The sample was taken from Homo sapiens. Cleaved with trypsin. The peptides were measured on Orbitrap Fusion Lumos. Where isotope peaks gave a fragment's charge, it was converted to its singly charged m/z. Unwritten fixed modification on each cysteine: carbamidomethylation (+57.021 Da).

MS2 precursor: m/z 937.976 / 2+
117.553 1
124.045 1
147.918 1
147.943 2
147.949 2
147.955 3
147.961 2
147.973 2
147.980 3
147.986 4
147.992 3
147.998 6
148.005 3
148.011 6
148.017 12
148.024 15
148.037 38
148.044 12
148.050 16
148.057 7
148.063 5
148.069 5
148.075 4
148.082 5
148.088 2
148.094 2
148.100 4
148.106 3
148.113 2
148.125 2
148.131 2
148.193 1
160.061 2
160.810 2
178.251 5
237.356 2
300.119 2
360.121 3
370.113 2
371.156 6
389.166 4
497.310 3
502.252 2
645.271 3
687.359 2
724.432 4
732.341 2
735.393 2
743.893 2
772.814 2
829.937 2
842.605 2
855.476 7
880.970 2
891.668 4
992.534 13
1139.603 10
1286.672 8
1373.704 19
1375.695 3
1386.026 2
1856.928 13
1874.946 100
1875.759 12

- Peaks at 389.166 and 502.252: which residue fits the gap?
  The observed gap, 113.086, agrees with the residue mass of leucine or isoleucine (L/I), 113.084.

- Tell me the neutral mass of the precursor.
  Taking the proton mass 1.00728 off the m/z and then multiplying by 2 gives 1873.937 Da.

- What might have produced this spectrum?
  DTTALSFFHMLNGAALR[Label:13C(6)15N(4)] 99%

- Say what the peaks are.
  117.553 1 unknown
124.045 1 unknown
147.918 1 unknown
147.943 2 unknown
147.949 2 unknown
147.955 3 unknown
147.961 2 unknown
147.973 2 unknown
147.980 3 unknown
147.986 4 unknown
147.992 3 unknown
147.998 6 unknown
148.005 3 unknown
148.011 6 unknown
148.017 12 unknown
148.024 15 unknown
148.037 38 unknown
148.044 12 unknown
148.050 16 unknown
148.057 7 unknown
148.063 5 unknown
148.069 5 unknown
148.075 4 unknown
148.082 5 unknown
148.088 2 unknown
148.094 2 unknown
148.100 4 unknown
148.106 3 unknown
148.113 2 unknown
148.125 2 unknown
148.131 2 unknown
148.193 1 unknown
160.061 2 unknown
160.810 2 unknown
178.251 5 unknown
237.356 2 unknown
300.119 2 b3-H2O
360.121 3 unknown
370.113 2 unknown
371.156 6 b4-H2O
389.166 4 b4
497.310 3 y5
502.252 2 b5
645.271 3 unknown
687.359 2 y12^2
724.432 4 y7
732.341 2 unknown
735.393 2 y13-NH3^2
743.893 2 y13^2
772.814 2 unknown
829.937 2 y15^2
842.605 2 unknown
855.476 7 y8
880.970 2 unknown
891.668 4 unknown
992.534 13 y9
1139.603 10 y10
1286.672 8 y11
1373.704 19 y12
1375.695 3 unknown
1386.026 2 unknown
1856.928 13 unknown
1874.946 100 p
1875.759 12 unknown

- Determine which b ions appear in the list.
  b4 and b5.

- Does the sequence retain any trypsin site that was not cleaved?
  No missed cleavages.